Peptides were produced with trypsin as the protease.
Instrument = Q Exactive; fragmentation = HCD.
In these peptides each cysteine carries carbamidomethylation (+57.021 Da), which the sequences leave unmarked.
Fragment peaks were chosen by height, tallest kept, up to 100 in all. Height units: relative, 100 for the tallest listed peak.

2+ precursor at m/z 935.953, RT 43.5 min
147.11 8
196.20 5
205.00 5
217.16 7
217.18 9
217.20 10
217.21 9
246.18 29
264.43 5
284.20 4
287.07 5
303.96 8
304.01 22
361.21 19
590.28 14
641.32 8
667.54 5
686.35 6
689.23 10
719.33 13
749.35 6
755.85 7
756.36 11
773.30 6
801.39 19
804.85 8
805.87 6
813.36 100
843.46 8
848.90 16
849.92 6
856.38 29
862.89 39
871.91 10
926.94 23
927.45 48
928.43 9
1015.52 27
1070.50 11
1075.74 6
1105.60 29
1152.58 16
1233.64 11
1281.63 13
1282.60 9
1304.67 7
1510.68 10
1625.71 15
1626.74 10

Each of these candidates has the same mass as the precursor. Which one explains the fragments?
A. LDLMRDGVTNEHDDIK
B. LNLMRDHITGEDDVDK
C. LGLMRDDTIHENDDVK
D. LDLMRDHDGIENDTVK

Answer: C, LGLMRDDTIHENDDVK.

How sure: 99%
Interpreted peaks: y1 = 147.11 | y2 = 246.18 | y3 = 361.21 | y5 = 590.28 | y6 = 719.33 | y7 = 856.38 | y9 = 1070.50 | b3 = 284.20 | b6 = 686.35 | b7 = 801.39 | b9 = 1015.52 | b10 = 1152.58 | b11 = 1281.63 | b11^2+ = 641.32 | b13 = 1510.68 | b13^2+ = 755.85 | b14 = 1625.71 | b14^2+ = 813.36 | b15^2+ = 862.89 | b14-NH3^2+ = 804.85 | p-H2O^2+ = 926.94 | p-NH3^2+ = 927.45 | b13^2+ M+1 = 756.36